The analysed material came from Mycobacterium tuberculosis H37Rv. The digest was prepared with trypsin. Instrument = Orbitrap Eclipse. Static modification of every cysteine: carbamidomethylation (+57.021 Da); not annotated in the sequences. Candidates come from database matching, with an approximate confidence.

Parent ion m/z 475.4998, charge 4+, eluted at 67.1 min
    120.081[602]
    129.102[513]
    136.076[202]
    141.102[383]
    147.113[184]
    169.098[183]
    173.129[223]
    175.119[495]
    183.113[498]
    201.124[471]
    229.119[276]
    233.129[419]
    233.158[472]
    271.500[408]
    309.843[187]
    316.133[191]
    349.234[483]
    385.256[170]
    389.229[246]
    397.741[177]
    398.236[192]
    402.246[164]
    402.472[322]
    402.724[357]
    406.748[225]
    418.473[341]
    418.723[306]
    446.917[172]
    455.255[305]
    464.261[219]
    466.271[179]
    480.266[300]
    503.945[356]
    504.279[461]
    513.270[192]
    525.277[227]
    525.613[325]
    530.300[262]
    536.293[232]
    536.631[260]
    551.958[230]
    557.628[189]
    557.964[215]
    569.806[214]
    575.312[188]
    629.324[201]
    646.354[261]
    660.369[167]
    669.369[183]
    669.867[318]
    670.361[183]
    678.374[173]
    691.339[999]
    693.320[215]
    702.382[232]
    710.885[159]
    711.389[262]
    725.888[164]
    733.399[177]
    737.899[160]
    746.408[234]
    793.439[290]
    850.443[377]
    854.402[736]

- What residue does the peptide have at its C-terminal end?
  Arginine (R)

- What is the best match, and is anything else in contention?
  1. LDPAM[Oxidation]TVLDDDRRPLR	99%

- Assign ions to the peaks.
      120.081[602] none
    129.102[513] none
    136.076[202] none
    141.102[383] none
    147.113[184] none
    169.098[183] none
    173.129[223] none
    175.119[495] y1
    183.113[498] none
    201.124[471] a2
    229.119[276] b2
    233.129[419] none
    233.158[472] y5 3+
    271.500[408] y6 3+
    309.843[187] y7 3+
    316.133[191] int(PAM[Oxidation])
    349.234[483] y5 2+
    385.256[170] y3
    389.229[246] none
    397.741[177] y6-H2O 2+
    398.236[192] y6-NH3 2+
    402.246[164] none
    402.472[322] none
    402.724[357] none
    406.748[225] y6 2+
    418.473[341] y14 4+
    418.723[306] y14 4+ isotope
    446.917[172] none
    455.255[305] y7-H2O 2+
    464.261[219] y7 2+
    466.271[179] none
    480.266[300] none
    503.945[356] none
    504.279[461] none
    513.270[192] none
    525.277[227] y13 3+
    525.613[325] y13 3+ isotope
    530.300[262] none
    536.293[232] none
    536.631[260] none
    551.958[230] none
    557.628[189] y14 3+
    557.964[215] y14 3+ isotope
    569.806[214] y9-NH3 2+
    575.312[188] none
    629.324[201] none
    646.354[261] none
    660.369[167] none
    669.369[183] y11-H2O 2+
    669.867[318] y11-NH3 2+
    670.361[183] none
    678.374[173] y11 2+
    691.339[999] none
    693.320[215] none
    702.382[232] none
    710.885[159] none
    711.389[262] none
    725.888[164] none
    733.399[177] none
    737.899[160] none
    746.408[234] none
    793.439[290] none
    850.443[377] none
    854.402[736] none